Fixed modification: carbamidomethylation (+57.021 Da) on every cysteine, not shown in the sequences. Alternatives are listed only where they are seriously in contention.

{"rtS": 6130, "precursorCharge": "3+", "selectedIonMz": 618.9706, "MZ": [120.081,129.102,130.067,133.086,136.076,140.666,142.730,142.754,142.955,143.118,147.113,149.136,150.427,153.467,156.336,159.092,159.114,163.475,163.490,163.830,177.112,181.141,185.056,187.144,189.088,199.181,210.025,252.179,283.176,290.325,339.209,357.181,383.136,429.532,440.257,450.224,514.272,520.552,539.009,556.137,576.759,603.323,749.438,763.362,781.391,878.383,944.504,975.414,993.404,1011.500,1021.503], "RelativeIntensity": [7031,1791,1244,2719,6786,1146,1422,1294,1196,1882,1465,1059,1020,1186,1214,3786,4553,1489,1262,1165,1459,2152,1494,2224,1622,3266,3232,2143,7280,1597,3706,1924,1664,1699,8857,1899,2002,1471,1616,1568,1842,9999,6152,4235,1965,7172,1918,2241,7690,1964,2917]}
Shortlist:
1. K[Label:2H(4)]LLMMAGIDDCYTSAR[Label:13C(6)] (0.90)
Modified residues: a SILAC label on K1 and a heavy SILAC label on R16; Calculated monoisotopic mass: 1853.9083 Da; Intensity explained: 44%; Bonds covered: 9 of 15; Protein match: Small ribosomal subunit protein uS5 (RPS2, P15880); Measured neutral mass: 1853.890 Da; Residues the ladder does not order: K1-G7
Fragment annotation: 181.141 [y1], 252.179 [y2], 339.209 [y3], 440.257 [y4], 603.323 [y5], 763.362 [y6], 878.383 [y7], 993.404 [y8], 749.438 [b7], 975.414 [y8-H2O], 189.088 [int TS], 357.181 [int AGID], 136.076 [immonium Y]

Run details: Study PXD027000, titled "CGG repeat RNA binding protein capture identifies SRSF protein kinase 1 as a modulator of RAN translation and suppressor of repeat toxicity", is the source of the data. Sample species: Homo sapiens. Proteolytic enzyme: trypsin. The peptide ions were fragmented by HCD; the mass spectrometer was Orbitrap Fusion.